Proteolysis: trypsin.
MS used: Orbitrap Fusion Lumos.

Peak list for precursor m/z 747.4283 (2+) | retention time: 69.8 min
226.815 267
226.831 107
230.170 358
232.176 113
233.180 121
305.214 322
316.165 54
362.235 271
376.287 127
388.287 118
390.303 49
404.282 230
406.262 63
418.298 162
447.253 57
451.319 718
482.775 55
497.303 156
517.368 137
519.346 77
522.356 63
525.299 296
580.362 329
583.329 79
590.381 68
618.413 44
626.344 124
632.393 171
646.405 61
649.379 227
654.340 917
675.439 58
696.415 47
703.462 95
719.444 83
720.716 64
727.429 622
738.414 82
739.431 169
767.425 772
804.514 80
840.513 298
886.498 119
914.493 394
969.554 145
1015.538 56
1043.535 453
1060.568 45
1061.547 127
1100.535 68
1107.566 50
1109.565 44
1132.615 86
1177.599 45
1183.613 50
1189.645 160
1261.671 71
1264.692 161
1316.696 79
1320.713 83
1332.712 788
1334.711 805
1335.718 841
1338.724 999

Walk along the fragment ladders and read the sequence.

The precursor ion at m/z 747.4283 carries charge 2+, so its neutral mass is 1492.842 Da.

From a start of water plus a proton (19.018), the y ions read from the C-terminal end:
y1 451.319: +432.301 = K(+304.21)
y2 580.362: +129.043 = E
y3 727.429: +147.067 = F
y4 840.513: +113.084 = L/I
y5 969.554: +129.041 = E
y6 1132.615: +163.061 = Y
Beyond the last y ion, up to the whole peptide (MH+): 361.23 = G with the terminal +304.21

With a proton (1.007) as the starting point, the b ladder from the N-terminus reads:
b1 362.235: +361.228 = G with the terminal +304.21
b2 525.299: +163.064 = Y
b3 654.340: +129.041 = E
b4 767.425: +113.085 = L/I
b5 914.493: +147.068 = F
b6 1043.535: +129.042 = E
Last b ion to whole peptide (MH+, less water): 432.30 = K(+304.21)

The peptide assignment is (tmtpro)-GYEIFEK(tmtpro), for which the calculated mass is 1492.842 Da. Caveat: nothing in these steps tells L from I.

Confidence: high, 99%
Ion assignments: 451.32 [y1], 580.36 [y2], 727.43 [y3], 840.51 [y4], 969.55 [y5], 1132.62 [y6], 362.24 [b1], 525.30 [b2], 654.34 [b3], 767.43 [b4], 914.49 [b5], 1043.54 [b6], 497.30 [a2], 626.34 [a3], 739.43 [a4], 886.50 [a5], 1015.54 [a6], 305.21 [intact tag]